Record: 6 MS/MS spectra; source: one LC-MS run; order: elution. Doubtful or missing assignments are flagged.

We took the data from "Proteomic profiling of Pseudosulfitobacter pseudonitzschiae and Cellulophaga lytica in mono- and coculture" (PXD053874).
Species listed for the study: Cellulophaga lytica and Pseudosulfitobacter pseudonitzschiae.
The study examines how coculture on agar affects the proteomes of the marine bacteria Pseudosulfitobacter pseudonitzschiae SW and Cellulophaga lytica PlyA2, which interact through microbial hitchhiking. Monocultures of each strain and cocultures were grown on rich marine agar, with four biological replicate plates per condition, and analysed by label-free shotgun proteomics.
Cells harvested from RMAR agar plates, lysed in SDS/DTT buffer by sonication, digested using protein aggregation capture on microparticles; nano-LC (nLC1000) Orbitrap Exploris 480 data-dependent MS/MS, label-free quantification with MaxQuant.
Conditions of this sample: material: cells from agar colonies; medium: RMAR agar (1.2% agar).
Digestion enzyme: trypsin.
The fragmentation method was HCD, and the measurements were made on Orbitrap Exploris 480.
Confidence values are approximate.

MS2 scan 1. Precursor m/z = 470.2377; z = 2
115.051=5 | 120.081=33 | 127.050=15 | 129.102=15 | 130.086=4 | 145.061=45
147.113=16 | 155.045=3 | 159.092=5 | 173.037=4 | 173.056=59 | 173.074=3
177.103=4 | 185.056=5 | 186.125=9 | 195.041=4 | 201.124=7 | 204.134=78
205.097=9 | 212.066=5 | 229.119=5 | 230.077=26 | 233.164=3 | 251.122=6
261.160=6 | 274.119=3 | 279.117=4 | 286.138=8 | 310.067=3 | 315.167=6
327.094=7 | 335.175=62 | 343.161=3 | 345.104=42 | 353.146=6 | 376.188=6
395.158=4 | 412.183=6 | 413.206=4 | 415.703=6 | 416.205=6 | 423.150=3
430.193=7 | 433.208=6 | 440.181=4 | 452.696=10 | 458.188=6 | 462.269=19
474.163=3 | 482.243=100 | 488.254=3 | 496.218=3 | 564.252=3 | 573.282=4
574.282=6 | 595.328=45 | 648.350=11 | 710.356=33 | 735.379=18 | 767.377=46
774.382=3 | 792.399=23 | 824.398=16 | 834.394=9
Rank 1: FGSWSVTR - medium, 75%
Neutral mass: 938.461 Da
Fragment ions: 462.27 [y4]; 648.35 [y5]; 735.38 [y6]; 792.40 [y7]; 205.10 [b2]; 774.38 [y7-H2O]; 274.12 [b3-H2O]; 177.10 [a2]; 120.08 [imm(F)]; 159.09 [imm(W)]

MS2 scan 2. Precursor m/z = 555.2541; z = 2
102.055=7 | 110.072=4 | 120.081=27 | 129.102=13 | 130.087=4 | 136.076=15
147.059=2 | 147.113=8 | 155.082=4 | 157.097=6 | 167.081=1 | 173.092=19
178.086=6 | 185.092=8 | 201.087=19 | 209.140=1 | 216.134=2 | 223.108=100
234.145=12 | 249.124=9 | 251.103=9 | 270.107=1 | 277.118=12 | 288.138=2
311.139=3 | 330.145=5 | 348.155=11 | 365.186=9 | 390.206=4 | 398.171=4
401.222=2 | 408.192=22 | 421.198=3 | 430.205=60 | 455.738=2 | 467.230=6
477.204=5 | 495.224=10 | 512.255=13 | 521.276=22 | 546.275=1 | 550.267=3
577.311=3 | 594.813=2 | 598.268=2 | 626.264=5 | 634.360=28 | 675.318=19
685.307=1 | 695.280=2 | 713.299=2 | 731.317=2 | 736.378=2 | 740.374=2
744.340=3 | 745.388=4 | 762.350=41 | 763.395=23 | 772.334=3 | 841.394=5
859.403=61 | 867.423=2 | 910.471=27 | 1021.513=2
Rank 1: SYPSYFMSK - high, 99%
Share of listed intensity explained: 64% | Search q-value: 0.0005 | Neutral mass: 1108.494 Da | Specificity: one end was not made by the enzyme
Fragment ions: 147.11 [y1]; 234.15 [y2]; 365.19 [y3]; 512.26 [y4]; 675.32 [y5]; 762.35 [y6]; 859.40 [y7]; 430.21 [y7²⁺]; 251.10 [b2]; 348.16 [b3]; 129.10 [y1-H2O]; 130.09 [y1-NH3]; 216.13 [y2-H2O]; 495.22 [y4-NH3]; 744.34 [y6-H2O]; 841.39 [y7-H2O]; 421.20 [y7-H2O²⁺]; 330.15 [b3-H2O]; 223.11 [a2]; 157.10 [internal PS-CO]; 167.08 [internal PS-H2O]; 185.09 [internal PS]; 311.14 [internal YF]; 398.17 [internal SYF]; 626.26 [internal PSYFM]; 713.30 [internal PSYFMS]; 120.08 [imm(F)]; 136.08 [imm(Y)]

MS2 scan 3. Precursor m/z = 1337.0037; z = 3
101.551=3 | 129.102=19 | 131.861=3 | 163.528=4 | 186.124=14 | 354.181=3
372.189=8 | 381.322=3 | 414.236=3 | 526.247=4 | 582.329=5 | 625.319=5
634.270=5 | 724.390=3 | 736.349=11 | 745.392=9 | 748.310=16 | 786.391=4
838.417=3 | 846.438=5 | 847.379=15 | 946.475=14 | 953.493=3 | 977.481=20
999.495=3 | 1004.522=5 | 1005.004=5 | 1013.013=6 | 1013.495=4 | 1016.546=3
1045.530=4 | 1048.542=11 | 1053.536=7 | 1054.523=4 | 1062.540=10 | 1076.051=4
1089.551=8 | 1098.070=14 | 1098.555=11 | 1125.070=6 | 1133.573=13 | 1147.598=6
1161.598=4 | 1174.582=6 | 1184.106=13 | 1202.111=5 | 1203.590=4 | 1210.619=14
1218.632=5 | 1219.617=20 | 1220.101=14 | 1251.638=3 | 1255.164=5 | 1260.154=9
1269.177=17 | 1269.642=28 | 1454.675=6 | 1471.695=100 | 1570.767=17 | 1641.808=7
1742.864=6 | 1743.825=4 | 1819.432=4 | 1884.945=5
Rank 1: DAGKPLYTMPEKTIYTNTVAATAVPAEEVVVNNDEEK at M+1 - high, 99%
Share of listed intensity explained: 68% | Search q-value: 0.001 | Neutral mass: 4007.989 Da (M+1 peak)
Fragment ions: 634.27 [y5]; 748.31 [y6]; 847.38 [y7]; 1045.53 [y9]; 1174.58 [y10]; 1471.70 [y13]; 736.35 [y13²⁺]; 1570.77 [y14]; 1641.81 [y15]; 1742.86 [y16]; 1884.95 [y18]; 372.19 [b4]; 582.33 [b6]; 745.39 [b7]; 846.44 [b8]; 977.48 [b9]; 1203.59 [b11]; 1013.01 [b18²⁺]; 1062.54 [b19²⁺]; 1098.07 [b20²⁺]; 1133.57 [b21²⁺]; 1184.11 [b22²⁺]; 1219.62 [b23²⁺]; 129.10 [y1-H2O]; 1454.68 [y13-NH3]; 354.18 [b4-H2O]; 953.49 [b17-H2O²⁺]; 1053.54 [b19-H2O²⁺]; 1089.55 [b20-NH3²⁺]; 1125.07 [b21-NH3²⁺]; 1210.62 [b23-H2O²⁺]; 1260.15 [b24-H2O²⁺]; 186.12 [internal GK]; 625.32 [internal PAEEVV]

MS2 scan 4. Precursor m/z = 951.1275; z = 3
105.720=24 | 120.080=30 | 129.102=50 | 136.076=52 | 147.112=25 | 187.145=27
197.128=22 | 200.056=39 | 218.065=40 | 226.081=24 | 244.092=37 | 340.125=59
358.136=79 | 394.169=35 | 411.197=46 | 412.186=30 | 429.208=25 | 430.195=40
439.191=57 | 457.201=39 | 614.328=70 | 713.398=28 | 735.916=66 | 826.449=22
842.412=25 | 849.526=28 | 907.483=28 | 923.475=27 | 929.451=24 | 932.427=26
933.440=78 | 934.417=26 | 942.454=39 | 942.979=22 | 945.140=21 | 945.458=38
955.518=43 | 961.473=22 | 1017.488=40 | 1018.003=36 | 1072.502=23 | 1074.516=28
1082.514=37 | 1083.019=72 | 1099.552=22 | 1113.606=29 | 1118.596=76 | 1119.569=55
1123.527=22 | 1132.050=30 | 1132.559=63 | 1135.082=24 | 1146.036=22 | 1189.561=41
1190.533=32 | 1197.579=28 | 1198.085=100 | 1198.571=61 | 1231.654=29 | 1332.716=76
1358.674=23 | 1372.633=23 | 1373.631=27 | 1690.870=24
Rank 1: ENNVMVMNDLGNGSDFTYLYQLGKK at M+1 - medium, 65%; or ENNVMVMNDLGN[+0.9840]GSDFTYLYQLGKK - very low, 15%; or ENNVMVMN[+0.9840]DLGNGSDFTYLYQLGKK - very low, 5%
Neutral mass: 2850.361 Da (M+1 peak)
Fragment ions for the leading candidate: 147.11 [y1]; 849.53 [y7]; 1690.87 [y15]; 1082.51 [y19²⁺]; 1132.05 [y20²⁺]; 1197.58 [y21²⁺]; 244.09 [b2]; 358.14 [b3]; 457.20 [b4]; 129.10 [y1-H2O]; 1358.67 [y11-NH3]; 1123.53 [y20-NH3²⁺]; 226.08 [b2-H2O]; 340.13 [b3-H2O]; 439.19 [b4-H2O]; 429.21 [a4]; 412.19 [internal FTY]; 120.08 [imm(F)]; 136.08 [imm(Y)]; 1083.02 [y19²⁺ 13C]; 1132.56 [y20²⁺ 13C]; 1198.09 [y21²⁺ 13C]

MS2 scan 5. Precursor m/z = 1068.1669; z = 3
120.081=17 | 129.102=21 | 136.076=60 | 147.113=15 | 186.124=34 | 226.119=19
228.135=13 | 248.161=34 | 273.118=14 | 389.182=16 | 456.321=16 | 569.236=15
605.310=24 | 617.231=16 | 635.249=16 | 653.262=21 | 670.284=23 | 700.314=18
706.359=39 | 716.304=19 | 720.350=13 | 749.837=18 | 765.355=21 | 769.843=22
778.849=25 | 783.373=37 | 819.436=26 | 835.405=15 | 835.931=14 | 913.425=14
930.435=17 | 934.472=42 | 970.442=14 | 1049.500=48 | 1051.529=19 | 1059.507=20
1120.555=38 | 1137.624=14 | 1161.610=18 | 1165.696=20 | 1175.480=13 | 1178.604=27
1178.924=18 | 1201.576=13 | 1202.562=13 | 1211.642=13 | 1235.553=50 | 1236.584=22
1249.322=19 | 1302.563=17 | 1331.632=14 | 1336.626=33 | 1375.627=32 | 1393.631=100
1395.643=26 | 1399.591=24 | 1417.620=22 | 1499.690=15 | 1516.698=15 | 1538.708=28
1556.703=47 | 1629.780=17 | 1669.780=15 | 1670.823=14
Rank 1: TNGFSYIFGGGDGGSVLYGTEADDLTDEITK at M+3 - high, 99%
Share of listed intensity explained: 40% | Neutral mass: 3201.479 Da (M+3 peak)
Fragment ions: 147.11 [y1]; 248.16 [y2]; 605.31 [y5]; 706.36 [y6]; 819.44 [y7]; 934.47 [y8]; 1049.50 [y9]; 1120.56 [y10]; 273.12 [b3]; 670.28 [b6]; 783.37 [b7]; 930.44 [b8]; 1417.62 [b15]; 1516.70 [b16]; 1629.78 [b17]; 129.10 [y1-H2O]; 653.26 [b6-NH3]; 765.36 [b7-H2O]; 913.43 [b8-NH3]; 970.44 [b9-NH3]; 1399.59 [b15-H2O]; 120.08 [imm(F)]; 136.08 [imm(Y)]

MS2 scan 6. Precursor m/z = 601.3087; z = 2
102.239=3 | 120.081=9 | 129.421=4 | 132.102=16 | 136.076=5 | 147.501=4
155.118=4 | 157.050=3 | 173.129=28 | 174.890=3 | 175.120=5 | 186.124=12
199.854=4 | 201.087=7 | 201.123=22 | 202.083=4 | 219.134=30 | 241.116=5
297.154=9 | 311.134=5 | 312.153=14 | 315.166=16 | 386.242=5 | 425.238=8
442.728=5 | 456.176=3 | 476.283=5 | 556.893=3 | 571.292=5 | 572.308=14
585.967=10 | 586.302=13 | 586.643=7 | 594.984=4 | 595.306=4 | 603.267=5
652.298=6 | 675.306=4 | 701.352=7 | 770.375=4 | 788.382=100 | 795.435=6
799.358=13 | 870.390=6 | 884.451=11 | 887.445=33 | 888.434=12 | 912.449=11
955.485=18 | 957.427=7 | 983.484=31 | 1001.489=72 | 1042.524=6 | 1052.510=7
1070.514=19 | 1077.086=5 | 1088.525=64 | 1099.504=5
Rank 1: LSNVSEFIASL plus a sodium ion in place of a proton (+21.982 Da), site not determined - fairly high, 90%
Neutral mass: 1200.603 Da
Fragment ions: 132.10 [y1]; 219.13 [y2]; 701.35 [y6]; 788.38 [y7]; 887.45 [y8]; 1001.49 [y9]; 1088.53 [y10]; 201.12 [b2]; 315.17 [b3]; 652.30 [b6]; 799.36 [b7]; 912.45 [b8]; 983.48 [b9]; 1070.51 [b10]; 770.38 [y7-H2O]; 297.15 [b3-H2O]; 1052.51 [b10-H2O]; 173.13 [a2]; 884.45 [a8]; 955.49 [a9]; 1042.52 [a10]; 202.08 [internal SN]; 120.08 [imm(F)]